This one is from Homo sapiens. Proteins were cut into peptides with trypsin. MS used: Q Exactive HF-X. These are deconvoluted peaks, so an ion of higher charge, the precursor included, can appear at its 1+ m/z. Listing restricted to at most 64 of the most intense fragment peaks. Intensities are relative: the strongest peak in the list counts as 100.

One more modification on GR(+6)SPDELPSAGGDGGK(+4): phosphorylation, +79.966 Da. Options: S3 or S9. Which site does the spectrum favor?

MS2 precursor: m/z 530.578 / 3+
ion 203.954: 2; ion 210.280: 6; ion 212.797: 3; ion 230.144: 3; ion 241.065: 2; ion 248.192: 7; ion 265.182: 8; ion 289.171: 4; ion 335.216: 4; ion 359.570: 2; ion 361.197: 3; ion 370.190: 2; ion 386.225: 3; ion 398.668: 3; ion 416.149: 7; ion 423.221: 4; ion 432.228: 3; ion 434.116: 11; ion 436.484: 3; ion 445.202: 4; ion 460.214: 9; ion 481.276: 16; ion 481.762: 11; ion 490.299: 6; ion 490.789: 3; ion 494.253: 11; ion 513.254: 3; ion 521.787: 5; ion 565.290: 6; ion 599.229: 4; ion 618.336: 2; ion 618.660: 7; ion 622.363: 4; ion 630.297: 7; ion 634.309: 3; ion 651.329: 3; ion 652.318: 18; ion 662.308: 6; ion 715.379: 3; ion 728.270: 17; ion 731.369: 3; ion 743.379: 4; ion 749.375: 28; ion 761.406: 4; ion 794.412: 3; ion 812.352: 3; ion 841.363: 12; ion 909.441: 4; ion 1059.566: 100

The residue carrying it is S3: GR(+6)S(ph)PDELPSAGGDGGK(+4). y8 at 652.318, b6 at 728.270 and y9 at 749.375 can be explained by S3 but not by S9.

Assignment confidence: 0.99
Fragment assignments: 265.18 is y3, 289.17 is b3-H3PO4, 386.23 is b4-H3PO4, 423.22 is y10-NH3++, 494.25 is y6, 565.29 is y7, 599.23 is b5, 630.30 is b6-H3PO4, 634.31 is y8-H2O, 652.32 is y8, 728.27 is b6, 731.37 is y9-H2O, 743.38 is b7-H3PO4, 749.38 is y9, 841.36 is b7